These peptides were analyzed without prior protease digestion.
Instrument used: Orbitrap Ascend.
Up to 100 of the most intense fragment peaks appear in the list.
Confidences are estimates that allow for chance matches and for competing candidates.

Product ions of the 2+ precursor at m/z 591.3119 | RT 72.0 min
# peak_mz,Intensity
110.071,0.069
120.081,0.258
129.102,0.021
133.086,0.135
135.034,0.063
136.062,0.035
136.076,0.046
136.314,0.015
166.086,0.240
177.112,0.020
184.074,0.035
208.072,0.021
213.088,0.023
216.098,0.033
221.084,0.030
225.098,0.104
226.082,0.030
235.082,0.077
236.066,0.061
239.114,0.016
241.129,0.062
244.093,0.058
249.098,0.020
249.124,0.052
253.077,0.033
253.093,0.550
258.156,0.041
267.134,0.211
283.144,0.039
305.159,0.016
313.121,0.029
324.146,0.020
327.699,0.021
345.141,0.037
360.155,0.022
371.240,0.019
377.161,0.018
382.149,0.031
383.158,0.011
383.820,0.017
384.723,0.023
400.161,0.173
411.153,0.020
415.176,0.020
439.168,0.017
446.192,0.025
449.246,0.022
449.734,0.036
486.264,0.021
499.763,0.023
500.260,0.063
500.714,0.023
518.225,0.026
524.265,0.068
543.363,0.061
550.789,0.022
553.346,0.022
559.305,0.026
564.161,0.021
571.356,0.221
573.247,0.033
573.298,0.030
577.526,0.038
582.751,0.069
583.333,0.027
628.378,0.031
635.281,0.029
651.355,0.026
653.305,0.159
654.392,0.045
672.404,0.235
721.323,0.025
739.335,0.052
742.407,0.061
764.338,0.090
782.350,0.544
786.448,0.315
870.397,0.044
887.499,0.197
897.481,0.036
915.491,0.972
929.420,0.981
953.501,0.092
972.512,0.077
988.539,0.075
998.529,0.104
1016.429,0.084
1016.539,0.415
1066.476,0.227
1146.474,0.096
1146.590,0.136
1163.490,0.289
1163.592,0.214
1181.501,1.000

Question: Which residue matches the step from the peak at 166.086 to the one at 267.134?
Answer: Spacing 101.048 -> threonine (T), residue mass 101.048.

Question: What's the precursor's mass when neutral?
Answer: The neutral mass is 1180.609 Da, from (m/z − 1.00728) × 2.

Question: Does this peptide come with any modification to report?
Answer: No modifications to list.

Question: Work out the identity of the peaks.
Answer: 166.086 (y1); 267.134 (y2); 258.156 (b2); 371.240 (b3); 571.356 (b5); 672.404 (b6); 786.448 (b7); 915.491 (b8); 1016.539 (b9); 249.124 (y2-H2O); 241.129 (b2-NH3); 553.346 (b5-H2O); 654.392 (b6-H2O); 327.699 (b6-H2O^2); 384.723 (b7-H2O^2); 897.481 (b8-H2O); 449.246 (b8-H2O^2); 449.734 (b8-NH3^2); 998.529 (b9-H2O); 499.763 (b9-H2O^2); 500.260 (b9-NH3^2); 543.363 (a5); 887.499 (a8); 988.539 (a9); 345.141 (int(TNE)); 120.081 (imm(F))

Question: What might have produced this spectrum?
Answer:
1. TRLSITNETF - firm

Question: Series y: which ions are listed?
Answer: y1 and y2.

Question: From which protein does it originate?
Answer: TM2 domain-containing protein 1 (TM2D1, Q9BX74), residues 191 to 200.